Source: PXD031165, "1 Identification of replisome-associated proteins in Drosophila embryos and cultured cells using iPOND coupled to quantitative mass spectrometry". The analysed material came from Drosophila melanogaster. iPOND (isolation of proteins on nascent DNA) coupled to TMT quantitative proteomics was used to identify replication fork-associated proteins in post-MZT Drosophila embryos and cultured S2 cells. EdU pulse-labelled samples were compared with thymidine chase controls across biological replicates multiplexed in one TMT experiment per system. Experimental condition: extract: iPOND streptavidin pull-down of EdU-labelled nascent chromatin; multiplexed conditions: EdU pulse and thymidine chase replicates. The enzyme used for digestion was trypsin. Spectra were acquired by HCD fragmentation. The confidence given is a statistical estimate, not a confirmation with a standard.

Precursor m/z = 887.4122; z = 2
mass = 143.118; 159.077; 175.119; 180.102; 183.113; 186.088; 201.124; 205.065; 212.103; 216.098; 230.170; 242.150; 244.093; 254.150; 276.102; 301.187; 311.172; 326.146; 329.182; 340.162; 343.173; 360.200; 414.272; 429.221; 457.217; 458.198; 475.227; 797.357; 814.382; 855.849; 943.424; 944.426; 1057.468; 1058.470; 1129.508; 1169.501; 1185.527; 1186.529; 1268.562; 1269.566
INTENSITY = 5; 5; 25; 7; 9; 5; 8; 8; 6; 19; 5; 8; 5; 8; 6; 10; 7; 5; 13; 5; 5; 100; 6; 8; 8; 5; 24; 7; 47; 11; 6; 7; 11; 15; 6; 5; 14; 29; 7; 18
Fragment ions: {"y1": 175.119, "y3": 360.200, "y4": 475.227, "y7": 814.382, "y8": 943.424, "y9": 1057.468, "y11": 1185.527, "b2": 201.124, "b4": 329.182, "y3-NH3": 343.173, "y4-H2O": 457.217, "y4-NH3": 458.198, "y7-NH3": 797.357, "y12-CH4SO": 1268.562, "b2-H2O": 183.113, "b3-H2O": 254.150, "b4-H2O": 311.172, "a4": 301.187, "SA internal": 159.077, "AN internal": 186.088, "M[+15.9949]G internal": 205.065, "PN internal": 212.103, "SAG internal": 216.098, "AGL internal": 242.150, "NE internal": 244.093, "M[+15.9949]GA internal": 276.102, "PNQ internal": 340.162}
Interpretation: LSAGLM[+15.9949]GANEPNQDGQR (0.99)
PTMs: oxidation on M6 | Elemental formula: C70H116N24O28S | Theoretical neutral mass: 1772.8112 Da | Bonds covered: 9 of 16 | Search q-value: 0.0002 | Source protein: 3-hydroxyacyl-CoA dehydrogenase type-2 (scu, O18404) | Residues: 125-141 | Organism: Drosophila melanogaster | Precursor neutral mass: 1772.810 Da